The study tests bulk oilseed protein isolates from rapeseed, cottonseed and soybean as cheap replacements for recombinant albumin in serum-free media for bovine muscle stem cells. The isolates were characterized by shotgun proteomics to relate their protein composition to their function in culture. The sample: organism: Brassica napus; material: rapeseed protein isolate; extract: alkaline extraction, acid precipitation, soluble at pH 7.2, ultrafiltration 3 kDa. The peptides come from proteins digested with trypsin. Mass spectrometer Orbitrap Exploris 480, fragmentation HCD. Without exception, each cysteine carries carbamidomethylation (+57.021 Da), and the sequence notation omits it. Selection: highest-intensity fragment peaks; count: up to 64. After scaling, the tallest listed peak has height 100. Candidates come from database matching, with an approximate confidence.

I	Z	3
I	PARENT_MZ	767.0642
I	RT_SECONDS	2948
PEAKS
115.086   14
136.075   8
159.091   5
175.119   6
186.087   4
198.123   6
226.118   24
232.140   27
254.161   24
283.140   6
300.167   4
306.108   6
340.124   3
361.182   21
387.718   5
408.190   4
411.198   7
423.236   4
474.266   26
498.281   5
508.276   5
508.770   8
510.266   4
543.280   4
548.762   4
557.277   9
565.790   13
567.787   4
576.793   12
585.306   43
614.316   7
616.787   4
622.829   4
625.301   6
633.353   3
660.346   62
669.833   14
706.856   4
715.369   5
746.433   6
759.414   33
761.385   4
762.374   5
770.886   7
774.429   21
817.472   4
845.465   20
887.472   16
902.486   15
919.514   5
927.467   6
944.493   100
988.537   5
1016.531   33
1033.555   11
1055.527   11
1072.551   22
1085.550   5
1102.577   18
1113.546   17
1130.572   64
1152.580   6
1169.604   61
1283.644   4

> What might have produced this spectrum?
PRPFYLAGNNPQGQVWIEGR, probability 99%

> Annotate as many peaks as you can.
136.08	imm(Y)
159.09	imm(W)
175.12	y1
186.09	int(QG)
198.12	int(PQ-CO)
226.12	int(PQ)
232.14	y2
254.16	b2
283.14	int(PQG)
361.18	y3
387.72	b6++
408.19	int(PFY)
411.20	int(PQGQ)
423.24	b7++
474.27	y4
498.28	b4
508.77	b9++
510.27	int(PQGQV)
557.28	b10-NH3++
565.79	b10++
576.79	y10-NH3++
585.31	y10++
614.32	b11++
660.35	y5
669.83	b12-NH3++
706.86	b13++
746.43	a6
759.41	y6
761.39	parent-NH3+++
762.37	b14-NH3++
770.89	b14++
774.43	b6
817.47	a7
845.47	b7
887.47	y7
902.49	b8
927.47	y8-NH3
944.49	y8
988.54	a9
1016.53	b9
1055.53	y9-NH3
1072.55	y9
1102.58	a10
1113.55	b10-NH3
1130.57	b10
1152.58	y10-NH3
1169.60	y10
1283.64	y11

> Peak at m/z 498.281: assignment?
m/z 498.281 is assigned as b4, that is, the first 4 residues (PRPF), charge 1+.

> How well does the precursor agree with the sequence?
Theoretical m/z 767.0625; mass error +2.2 ppm.

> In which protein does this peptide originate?
Cruciferin BnC1 (BnC1, P33523, Brassica napus), residues 215 to 234; the same sequence is also encoded elsewhere (other genes: 8).